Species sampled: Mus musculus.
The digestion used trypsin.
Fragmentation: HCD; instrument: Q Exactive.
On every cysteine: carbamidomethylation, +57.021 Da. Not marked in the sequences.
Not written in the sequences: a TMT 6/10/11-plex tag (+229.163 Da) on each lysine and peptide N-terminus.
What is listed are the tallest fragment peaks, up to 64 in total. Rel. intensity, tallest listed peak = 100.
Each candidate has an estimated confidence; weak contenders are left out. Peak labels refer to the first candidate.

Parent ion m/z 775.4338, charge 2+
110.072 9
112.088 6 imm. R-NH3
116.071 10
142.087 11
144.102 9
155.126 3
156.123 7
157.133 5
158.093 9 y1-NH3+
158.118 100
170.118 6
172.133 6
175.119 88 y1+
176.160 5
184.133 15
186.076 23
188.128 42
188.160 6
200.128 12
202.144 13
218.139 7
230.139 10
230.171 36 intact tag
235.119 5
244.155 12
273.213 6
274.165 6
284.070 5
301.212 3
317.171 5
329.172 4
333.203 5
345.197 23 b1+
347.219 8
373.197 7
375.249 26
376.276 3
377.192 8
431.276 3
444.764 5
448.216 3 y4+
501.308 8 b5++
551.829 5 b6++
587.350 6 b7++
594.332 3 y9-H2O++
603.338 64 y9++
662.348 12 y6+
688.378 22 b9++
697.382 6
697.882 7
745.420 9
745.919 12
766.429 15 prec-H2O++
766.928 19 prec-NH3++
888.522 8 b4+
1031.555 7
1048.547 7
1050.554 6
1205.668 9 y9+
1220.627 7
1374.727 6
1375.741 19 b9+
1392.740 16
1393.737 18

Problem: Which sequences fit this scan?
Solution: DGKELTASDR
How sure: 0.95

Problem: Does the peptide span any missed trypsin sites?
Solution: The sequence shows 1: after K3.

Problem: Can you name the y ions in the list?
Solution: y1, y4, y6 and y9.

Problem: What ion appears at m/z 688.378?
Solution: mz=688.378; ion=b9++; description=the first 9 residues (DGKELTASD), charge 2+